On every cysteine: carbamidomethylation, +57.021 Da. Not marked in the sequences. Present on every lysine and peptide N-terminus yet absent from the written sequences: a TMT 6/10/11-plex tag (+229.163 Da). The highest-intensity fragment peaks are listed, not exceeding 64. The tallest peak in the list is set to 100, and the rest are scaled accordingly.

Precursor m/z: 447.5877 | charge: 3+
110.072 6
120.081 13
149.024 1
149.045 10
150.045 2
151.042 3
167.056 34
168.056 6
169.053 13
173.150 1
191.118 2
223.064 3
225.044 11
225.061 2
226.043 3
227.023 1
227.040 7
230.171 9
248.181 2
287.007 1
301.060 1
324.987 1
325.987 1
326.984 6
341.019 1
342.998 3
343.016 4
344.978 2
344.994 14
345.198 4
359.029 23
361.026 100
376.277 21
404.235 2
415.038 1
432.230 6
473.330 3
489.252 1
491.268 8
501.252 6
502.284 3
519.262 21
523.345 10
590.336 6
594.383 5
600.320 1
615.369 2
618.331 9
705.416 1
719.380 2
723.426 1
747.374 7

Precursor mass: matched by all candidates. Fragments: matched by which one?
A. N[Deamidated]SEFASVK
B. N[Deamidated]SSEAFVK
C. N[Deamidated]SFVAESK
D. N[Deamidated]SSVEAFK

N[Deamidated]SSVEAFK, choice D. Matched b and y ions per candidate: 3 for A, 4 for B, 3 for C and 9 for D.

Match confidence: very high
Interpreted peaks: 120.081: F immonium, 230.171: cleaved tag, 345.198: b1, 376.277: y1, 404.235: a2, 432.230: b2, 491.268: a3, 501.252: b3-H2O, 519.262: b3, 523.345: y2, 590.336: a4, 594.383: y3, 600.320: b4-H2O, 618.331: b4, 705.416: y4-H2O, 719.380: a5, 723.426: y4, 747.374: b5